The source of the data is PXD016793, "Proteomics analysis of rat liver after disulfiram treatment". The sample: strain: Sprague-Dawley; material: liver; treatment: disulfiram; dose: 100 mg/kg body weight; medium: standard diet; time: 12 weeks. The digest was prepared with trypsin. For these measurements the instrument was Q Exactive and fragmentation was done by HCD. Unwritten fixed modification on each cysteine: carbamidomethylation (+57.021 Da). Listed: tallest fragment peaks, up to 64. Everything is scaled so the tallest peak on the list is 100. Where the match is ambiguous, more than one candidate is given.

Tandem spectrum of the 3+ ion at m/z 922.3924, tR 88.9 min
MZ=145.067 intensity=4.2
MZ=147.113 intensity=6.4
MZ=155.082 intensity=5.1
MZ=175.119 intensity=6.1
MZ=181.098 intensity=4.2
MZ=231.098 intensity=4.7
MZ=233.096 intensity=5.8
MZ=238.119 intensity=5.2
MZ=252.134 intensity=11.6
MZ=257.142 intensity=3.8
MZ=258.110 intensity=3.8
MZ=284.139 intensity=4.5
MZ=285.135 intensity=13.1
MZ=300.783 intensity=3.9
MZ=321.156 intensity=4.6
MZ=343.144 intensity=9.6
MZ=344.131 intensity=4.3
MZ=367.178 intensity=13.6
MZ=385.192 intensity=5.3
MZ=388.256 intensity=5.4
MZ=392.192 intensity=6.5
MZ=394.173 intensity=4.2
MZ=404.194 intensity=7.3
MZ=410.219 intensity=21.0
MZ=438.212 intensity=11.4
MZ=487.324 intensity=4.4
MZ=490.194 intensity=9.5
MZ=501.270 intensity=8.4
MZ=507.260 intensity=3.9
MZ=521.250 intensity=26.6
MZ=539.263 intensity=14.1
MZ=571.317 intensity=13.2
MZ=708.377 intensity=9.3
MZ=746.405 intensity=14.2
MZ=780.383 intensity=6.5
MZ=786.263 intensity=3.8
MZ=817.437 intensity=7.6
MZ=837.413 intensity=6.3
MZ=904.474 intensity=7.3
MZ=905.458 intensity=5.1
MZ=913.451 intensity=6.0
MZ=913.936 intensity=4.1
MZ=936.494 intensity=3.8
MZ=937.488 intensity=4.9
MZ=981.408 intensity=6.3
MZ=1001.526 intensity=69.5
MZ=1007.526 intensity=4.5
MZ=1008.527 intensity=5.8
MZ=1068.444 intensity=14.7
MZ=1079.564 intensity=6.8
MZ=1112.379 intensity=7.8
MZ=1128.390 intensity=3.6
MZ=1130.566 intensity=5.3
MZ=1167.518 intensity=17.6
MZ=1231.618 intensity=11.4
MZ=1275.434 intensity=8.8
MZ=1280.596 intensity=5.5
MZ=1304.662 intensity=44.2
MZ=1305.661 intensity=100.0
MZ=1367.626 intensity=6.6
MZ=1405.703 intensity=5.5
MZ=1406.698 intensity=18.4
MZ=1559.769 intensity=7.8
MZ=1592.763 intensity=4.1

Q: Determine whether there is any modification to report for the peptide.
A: Reportable modification: yes; oxidation on M6 and oxidation on M7.

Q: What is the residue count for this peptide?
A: Number of residues: 25.

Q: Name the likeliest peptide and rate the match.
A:
1. MTEQPM[+15.9949]M[+15.9949]CAYCVTEPSAGSDVAGIK (confident)

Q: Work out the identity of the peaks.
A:
147.113	y1+
233.096	b2+
344.131	b3-H2O+
388.256	y4+
487.324	y5+
490.194	b4+
501.270	y11++
746.405	y8+
786.263	int(PM[+15.9949]M[+15.9949]CAY)
817.437	y9+
904.474	y10+
1001.526	y11+
1112.379	b9+
1130.566	y12+
1231.618	y13+